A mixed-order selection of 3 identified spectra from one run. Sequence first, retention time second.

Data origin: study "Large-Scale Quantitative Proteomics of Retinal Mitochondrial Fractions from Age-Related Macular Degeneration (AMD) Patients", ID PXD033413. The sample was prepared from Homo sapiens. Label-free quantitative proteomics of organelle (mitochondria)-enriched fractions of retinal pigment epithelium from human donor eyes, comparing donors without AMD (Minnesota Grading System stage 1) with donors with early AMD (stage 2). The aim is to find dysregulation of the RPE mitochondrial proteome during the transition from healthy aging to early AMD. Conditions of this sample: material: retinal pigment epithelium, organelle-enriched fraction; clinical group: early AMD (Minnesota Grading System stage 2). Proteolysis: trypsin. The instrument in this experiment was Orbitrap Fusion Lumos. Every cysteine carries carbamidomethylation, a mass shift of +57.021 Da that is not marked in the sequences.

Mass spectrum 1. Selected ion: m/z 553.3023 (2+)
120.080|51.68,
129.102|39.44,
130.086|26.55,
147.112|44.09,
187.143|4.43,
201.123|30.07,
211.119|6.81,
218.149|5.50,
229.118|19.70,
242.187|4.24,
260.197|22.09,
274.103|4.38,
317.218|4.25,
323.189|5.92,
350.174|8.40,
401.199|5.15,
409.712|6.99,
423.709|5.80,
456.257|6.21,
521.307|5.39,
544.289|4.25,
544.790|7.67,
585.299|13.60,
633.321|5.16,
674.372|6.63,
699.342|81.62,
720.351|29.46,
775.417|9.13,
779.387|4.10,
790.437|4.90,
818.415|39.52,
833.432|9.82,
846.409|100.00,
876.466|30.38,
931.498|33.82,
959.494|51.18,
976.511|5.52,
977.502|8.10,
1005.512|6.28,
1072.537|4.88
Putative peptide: ARVEENFLK, probability 99%
Fragment annotation:
120.080|51.68 "imm F",
129.102|39.44 "y1-18",
130.086|26.55 "y1-17",
147.112|44.09 "y1",
187.143|4.43 "unassigned",
201.123|30.07 "unassigned",
211.119|6.81 "b2-17",
218.149|5.50 "unassigned",
229.118|19.70 "unassigned",
242.187|4.24 "y2-18",
260.197|22.09 "y2",
274.103|4.38 "unassigned",
317.218|4.25 "unassigned",
323.189|5.92 "unassigned",
350.174|8.40 "b6^2",
401.199|5.15 "unassigned",
409.712|6.99 "unassigned",
423.709|5.80 "b7^2",
456.257|6.21 "b4",
521.307|5.39 "y4",
544.289|4.25 "unassigned",
544.790|7.67 "parent-17^2",
585.299|13.60 "b5",
633.321|5.16 "y5-17",
674.372|6.63 "unassigned",
699.342|81.62 "b6",
720.351|29.46 "unassigned",
775.417|9.13 "unassigned",
779.387|4.10 "y6",
790.437|4.90 "unassigned",
818.415|39.52 "a7",
833.432|9.82 "unassigned",
846.409|100.00 "b7",
876.466|30.38 "unassigned",
931.498|33.82 "a8",
959.494|51.18 "b8",
976.511|5.52 "unassigned",
977.502|8.10 "unassigned",
1005.512|6.28 "unassigned",
1072.537|4.88 "unassigned"
Probably co-isolated: VETTEDLVAK (2+), giving 218.149 = y2; 229.118 = b2; 317.218 = y3; 674.372 = y6; 775.417 = y7; 876.466 = y8; 1005.512 = y9
Eluted at 33.9 min

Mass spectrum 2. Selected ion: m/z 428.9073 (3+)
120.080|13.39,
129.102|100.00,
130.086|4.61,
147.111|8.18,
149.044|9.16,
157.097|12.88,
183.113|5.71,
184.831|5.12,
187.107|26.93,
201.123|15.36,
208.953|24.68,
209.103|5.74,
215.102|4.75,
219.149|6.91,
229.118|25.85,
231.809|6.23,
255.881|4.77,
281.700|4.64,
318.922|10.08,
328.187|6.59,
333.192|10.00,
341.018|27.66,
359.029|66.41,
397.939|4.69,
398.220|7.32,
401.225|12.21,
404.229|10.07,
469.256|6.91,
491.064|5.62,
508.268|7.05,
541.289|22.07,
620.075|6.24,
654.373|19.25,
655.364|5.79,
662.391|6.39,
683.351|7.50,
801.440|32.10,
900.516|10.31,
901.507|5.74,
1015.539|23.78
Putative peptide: GVIDVFLHAWK, probability 99%
Fragment annotation:
120.080|13.39 "imm F",
129.102|100.00 "a2",
130.086|4.61 "y1-17",
147.111|8.18 "y1",
149.044|9.16 "unassigned",
157.097|12.88 "b2",
183.113|5.71 "unassigned",
184.831|5.12 "unassigned",
187.107|26.93 "internal DV-28",
201.123|15.36 "internal ID-28",
208.953|24.68 "unassigned",
209.103|5.74 "internal HA",
215.102|4.75 "internal DV",
219.149|6.91 "unassigned",
229.118|25.85 "internal ID",
231.809|6.23 "unassigned",
255.881|4.77 "unassigned",
281.700|4.64 "unassigned",
318.922|10.08 "unassigned",
328.187|6.59 "internal VID",
333.192|10.00 "y2",
341.018|27.66 "unassigned",
359.029|66.41 "unassigned",
397.939|4.69 "unassigned",
398.220|7.32 "internal FLH",
401.225|12.21 "y6^2",
404.229|10.07 "y3",
469.256|6.91 "internal FLHA",
491.064|5.62 "unassigned",
508.268|7.05 "y8^2",
541.289|22.07 "y4",
620.075|6.24 "unassigned",
654.373|19.25 "y5",
655.364|5.79 "unassigned",
662.391|6.39 "unassigned",
683.351|7.50 "unassigned",
801.440|32.10 "y6",
900.516|10.31 "y7",
901.507|5.74 "unassigned",
1015.539|23.78 "y8"
Eluted at 132.7 min

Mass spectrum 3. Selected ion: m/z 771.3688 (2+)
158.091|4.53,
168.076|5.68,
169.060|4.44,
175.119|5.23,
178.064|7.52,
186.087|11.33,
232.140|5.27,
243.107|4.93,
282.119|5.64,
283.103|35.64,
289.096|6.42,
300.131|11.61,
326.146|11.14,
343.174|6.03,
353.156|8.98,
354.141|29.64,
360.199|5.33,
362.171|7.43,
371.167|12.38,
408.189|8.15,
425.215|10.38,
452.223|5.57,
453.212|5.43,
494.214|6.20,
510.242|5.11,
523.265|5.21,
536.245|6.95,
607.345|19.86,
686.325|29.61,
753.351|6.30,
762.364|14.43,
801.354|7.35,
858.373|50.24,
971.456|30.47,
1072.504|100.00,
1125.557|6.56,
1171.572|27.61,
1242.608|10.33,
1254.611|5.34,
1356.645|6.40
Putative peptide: QGNAVTLGDYYQGR, probability 99%
Fragment annotation:
158.091|4.53 "a2",
168.076|5.68 "b2-18",
169.060|4.44 "b2-17",
175.119|5.23 "y1",
178.064|7.52 "unassigned",
186.087|11.33 "b2",
232.140|5.27 "y2",
243.107|4.93 "internal GNA",
282.119|5.64 "b3-18",
283.103|35.64 "b3-17",
289.096|6.42 "unassigned",
300.131|11.61 "b3",
326.146|11.14 "unassigned",
343.174|6.03 "y3-17",
353.156|8.98 "b4-18",
354.141|29.64 "b4-17",
360.199|5.33 "y3",
362.171|7.43 "unassigned",
371.167|12.38 "b4",
408.189|8.15 "unassigned",
425.215|10.38 "unassigned",
452.223|5.57 "b5-18",
453.212|5.43 "b5-17",
494.214|6.20 "unassigned",
510.242|5.11 "unassigned",
523.265|5.21 "y4",
536.245|6.95 "unassigned",
607.345|19.86 "unassigned",
686.325|29.61 "y5",
753.351|6.30 "unassigned",
762.364|14.43 "parent-18^2",
801.354|7.35 "y6",
858.373|50.24 "y7",
971.456|30.47 "y8",
1072.504|100.00 "y9",
1125.557|6.56 "unassigned",
1171.572|27.61 "y10",
1242.608|10.33 "y11",
1254.611|5.34 "unassigned",
1356.645|6.40 "y12"
Eluted at 52.3 min